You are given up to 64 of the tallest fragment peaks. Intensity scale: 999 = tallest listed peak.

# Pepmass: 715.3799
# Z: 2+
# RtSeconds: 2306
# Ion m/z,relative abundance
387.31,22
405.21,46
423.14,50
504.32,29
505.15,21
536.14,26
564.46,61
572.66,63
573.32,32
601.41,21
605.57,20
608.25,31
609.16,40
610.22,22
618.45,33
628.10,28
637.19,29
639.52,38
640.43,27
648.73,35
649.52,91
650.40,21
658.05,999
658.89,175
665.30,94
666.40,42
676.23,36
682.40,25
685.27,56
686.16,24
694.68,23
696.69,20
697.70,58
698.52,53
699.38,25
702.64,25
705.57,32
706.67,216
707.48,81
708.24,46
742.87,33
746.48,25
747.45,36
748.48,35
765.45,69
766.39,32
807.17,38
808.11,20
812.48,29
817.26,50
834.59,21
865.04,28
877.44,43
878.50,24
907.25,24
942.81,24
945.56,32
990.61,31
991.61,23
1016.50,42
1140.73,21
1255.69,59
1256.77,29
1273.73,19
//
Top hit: DK(ac)HLEFSSLRR
Reliability: 98%
Could also be: -
PTMs: acetylation on K2; Precursor error: -1.5 ppm; Intensity explained: 53%; Backbone bonds with an ion: 6 of 10; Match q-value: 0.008; From protein: Histone acetyltransferase p300 (EP300, Q09472); Protein positions: 1636-1646; Precursor neutral mass: 1428.745 Da
Ions assigned: {"y10 2+": 658.05, "precursor-H2O 2+": 706.67, "b5": 665.30, "y6": 765.45, "b10": 1255.69, "b3": 423.14, "b3-H2O": 405.21, "y7-NH3": 877.44, "b5 isotope": 666.40, "y6-H2O": 747.45, "y5": 618.45, "y6 isotope": 766.39, "y8-NH3": 990.61, "b10 isotope": 1256.77, "b6": 812.48, "b4": 536.14, "y7-NH3 isotope": 878.50, "y8-NH3 isotope": 991.61, "y5-NH3": 601.41}

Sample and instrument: Proteins were digested with trypsin. The spectra come from LTQ Orbitrap Elite, and fragmentation was by CID. Expect fragment mass errors of up to 0.5 m/z.